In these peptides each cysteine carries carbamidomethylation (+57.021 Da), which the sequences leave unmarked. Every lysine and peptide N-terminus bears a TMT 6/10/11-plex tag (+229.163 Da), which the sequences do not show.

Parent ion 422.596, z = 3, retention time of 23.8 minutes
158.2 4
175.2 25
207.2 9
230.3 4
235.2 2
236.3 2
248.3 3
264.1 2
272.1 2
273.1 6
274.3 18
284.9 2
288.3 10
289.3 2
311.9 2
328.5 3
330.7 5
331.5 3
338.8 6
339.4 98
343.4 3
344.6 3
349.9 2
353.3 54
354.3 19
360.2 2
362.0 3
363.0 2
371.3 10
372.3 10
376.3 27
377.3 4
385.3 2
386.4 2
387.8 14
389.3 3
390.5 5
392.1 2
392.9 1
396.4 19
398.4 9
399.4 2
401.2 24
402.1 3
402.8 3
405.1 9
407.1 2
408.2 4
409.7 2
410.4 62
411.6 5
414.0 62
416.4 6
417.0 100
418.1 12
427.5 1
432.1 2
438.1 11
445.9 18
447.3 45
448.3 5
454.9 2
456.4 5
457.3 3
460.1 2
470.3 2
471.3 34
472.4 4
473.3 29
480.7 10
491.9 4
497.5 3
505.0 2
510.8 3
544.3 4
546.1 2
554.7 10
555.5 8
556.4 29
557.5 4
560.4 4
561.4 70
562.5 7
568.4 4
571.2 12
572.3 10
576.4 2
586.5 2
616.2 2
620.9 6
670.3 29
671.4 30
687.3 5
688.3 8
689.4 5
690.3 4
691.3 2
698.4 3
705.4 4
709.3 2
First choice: IQPHNAK - 95%
Modifications: only the fixed ones
Molecular formula: C51[13C]8H98N14[15N]2O14
Calculated mass: 1264.7658 Da
Explained intensity: 39%
Bond coverage: 6 of 6
Species: Mus musculus
Observed mass: 1264.766 Da
Order not fixed by the main ion series: none
Fragment annotation:
  343.4 b1
  353.3 b4 2+
  376.3 y1
  377.3 y1 isotope
  398.4 y5 2+
  410.4 b5 2+
  417.0 precursor-H2O 3+
  445.9 b6 2+
  447.3 y2
  448.3 y2 isotope
  471.3 b2
  472.4 b2 isotope
  561.4 y3
  562.5 y3 isotope
  568.4 b3
  698.4 y4
  705.4 b4

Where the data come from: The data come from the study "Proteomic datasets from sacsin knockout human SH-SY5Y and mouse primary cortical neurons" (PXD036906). The sample was taken from Mus musculus. The proteins were cleaved with trypsin. MS/MS fragmentation: CID. Fragment tolerance: 0.5 m/z.